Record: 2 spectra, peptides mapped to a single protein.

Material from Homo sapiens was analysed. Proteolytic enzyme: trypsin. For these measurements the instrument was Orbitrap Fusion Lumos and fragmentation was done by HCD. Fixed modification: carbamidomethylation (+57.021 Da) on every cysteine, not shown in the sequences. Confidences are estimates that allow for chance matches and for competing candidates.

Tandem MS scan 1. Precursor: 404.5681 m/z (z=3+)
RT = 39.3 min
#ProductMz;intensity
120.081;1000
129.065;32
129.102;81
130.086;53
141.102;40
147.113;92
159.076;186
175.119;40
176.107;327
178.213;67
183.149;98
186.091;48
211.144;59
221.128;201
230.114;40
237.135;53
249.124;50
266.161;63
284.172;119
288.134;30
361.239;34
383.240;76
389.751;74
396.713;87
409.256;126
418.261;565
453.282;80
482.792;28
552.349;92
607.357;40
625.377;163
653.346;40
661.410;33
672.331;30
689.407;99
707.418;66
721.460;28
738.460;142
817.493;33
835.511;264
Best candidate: FTGAPLK(gg)VHK
Confidence: very strong
Also possible: none close
Annotated peaks: 120.081 Imm-F | 418.261 y_6++ | 835.511 y_6 | 221.128 a_2 | 159.076 int(TG) | 625.377 y_4 | 738.460 y_5 | 284.172 y_2 | 689.407 int(PLK(gg)VH) | 183.149 int(PL-CO) | 147.113 y_1 | 552.349 int(PLK(gg)V) | 129.102 y_1-H2O | 453.282 int(PLK(gg)) | 383.240 y_3 | 266.161 y_2-H2O | 211.144 int(PL) | 130.086 y_1-NH3 | 237.135 int(VH) | 249.124 b_2 | 230.114 int(TGA) | 129.065 int(GA) | 288.134 b_3-H2O

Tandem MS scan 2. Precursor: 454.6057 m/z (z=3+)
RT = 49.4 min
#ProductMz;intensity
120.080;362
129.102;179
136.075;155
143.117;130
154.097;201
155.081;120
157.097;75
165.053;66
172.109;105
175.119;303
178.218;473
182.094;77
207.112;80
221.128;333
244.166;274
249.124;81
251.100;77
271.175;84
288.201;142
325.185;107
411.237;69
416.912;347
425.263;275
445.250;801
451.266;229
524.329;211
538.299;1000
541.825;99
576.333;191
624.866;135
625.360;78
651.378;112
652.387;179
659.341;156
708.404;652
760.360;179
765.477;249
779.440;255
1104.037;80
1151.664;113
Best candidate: LPSGK(gg)LQVHLR
Confidence: very strong
Also possible: none close
Annotated peaks: 416.912 y_10+++ | 175.119 y_1 | 425.263 y_3 | 765.477 y_6 | 524.329 y_4 | 576.333 y_9++ | 652.387 y_5 | 288.201 y_2 | 624.866 y_10++ | 1151.664 y_9 | 271.175 y_2-NH3 | 411.237 b_7-NH3++

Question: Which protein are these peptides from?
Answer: Metaxin-1 (MTX1, Q13505).

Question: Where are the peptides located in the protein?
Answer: FTGAPLKVHK (181-190), LPSGKLQVHLR (364-374).

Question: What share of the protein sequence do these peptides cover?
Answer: 21/466 residues (5%).